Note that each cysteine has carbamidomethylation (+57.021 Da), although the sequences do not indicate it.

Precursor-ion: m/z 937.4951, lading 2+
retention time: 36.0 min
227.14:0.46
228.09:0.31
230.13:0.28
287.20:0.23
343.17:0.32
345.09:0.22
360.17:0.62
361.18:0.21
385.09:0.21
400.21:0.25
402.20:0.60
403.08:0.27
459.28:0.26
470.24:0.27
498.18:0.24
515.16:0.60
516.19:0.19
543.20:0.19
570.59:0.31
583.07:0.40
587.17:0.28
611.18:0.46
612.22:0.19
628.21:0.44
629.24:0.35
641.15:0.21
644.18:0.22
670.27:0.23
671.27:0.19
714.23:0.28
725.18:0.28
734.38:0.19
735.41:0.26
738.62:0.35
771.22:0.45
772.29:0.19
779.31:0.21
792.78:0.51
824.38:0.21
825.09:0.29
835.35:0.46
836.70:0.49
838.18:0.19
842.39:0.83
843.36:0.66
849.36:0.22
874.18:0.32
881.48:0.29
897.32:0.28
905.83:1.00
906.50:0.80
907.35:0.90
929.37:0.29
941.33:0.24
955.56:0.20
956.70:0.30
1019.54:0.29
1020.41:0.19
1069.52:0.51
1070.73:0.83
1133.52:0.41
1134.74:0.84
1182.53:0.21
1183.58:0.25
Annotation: 227.14 [b2]; 360.17 [y3]; 361.18 [y3 13C]; 459.28 [y4]; 587.17 [y5]; 611.18 [b6-NH3]; 612.22 [b6-NH3 13C]; 628.21 [b6]; 734.38 [y6]; 738.62 [y13++]; 824.38 [y15++]; 835.35 [y7]; 906.50 [y8]; 1019.54 [y9]; 1020.41 [y9 13C]; 1133.52 [y10]
Candidates:
1) ILGDNDINIATM(ox)QVGRK [99%]
Molecular formula: C78H136N24O27S
Calculated monoisotopic mass: 1872.9727 Da
Explained intensity: 25%
Cleavages seen: 11 of 16
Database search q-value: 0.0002
Taxon: Bacillus subtilis

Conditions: Sample from Bacillus subtilis subsp. subtilis NCIB 3610 = ATCC 6051 = DSM 10. Experimental condition: strain: NCIB 3610; material: pellicle biofilm cells; time: 28 h. The enzyme used for digestion was trypsin. Which fragmentation method? HCD. MS2 resolution: low (0.5 m/z tolerance).